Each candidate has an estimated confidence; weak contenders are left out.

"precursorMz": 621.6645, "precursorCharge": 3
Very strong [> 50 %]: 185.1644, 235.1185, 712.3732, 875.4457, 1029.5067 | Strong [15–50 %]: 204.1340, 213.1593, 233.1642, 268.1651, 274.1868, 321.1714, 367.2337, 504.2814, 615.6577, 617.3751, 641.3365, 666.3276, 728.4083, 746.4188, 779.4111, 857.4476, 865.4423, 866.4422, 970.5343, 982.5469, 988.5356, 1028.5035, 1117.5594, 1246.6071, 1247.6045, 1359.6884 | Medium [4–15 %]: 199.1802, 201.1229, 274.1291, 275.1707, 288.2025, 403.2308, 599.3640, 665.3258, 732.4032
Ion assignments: y2 +GK at 204.1340, y3 +A at 275.1707, y4 +Q at 403.2308, y5 +T at 504.2814, y6 +H at 641.3365, y6(2+) at 321.1714, y7 +A at 712.3732, y10 +ELY at 1117.5594, y11 +E at 1246.6071, b2 +HP at 235.1185, b6 at 617.3751, b7 +E at 746.4188, b9 +EL at 988.5356, b3-H2O at 274.1291, b6-H2O at 599.3640, b7-H2O at 728.4083, b8-H2O at 857.4476, b9-H2O at 970.5343, precursor-H2O(3+) at 615.6577, IV-CO internal at 185.1644, IV internal at 213.1593, PGI internal at 268.1651, PGIV internal at 367.2337, y11 iso1 at 1247.6045
Sequence: HPGIVIEELYAHTQAGK, almost certain
Theoretical neutral mass: 1861.9686 Da | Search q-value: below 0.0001 | Protein match: N-acetyl-gamma-glutamyl-phosphate reductase (argC, Q8KDE3) | Protein's organism: Chlorobaculum tepidum

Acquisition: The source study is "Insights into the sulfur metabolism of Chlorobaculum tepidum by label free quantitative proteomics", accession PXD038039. Organism(s): Chlorobaculum tepidum TLS. The sample: material: whole cell lysate; time: 20 hours post incubation. Proteins were digested with trypsin. Precursor fragmentation: HCD.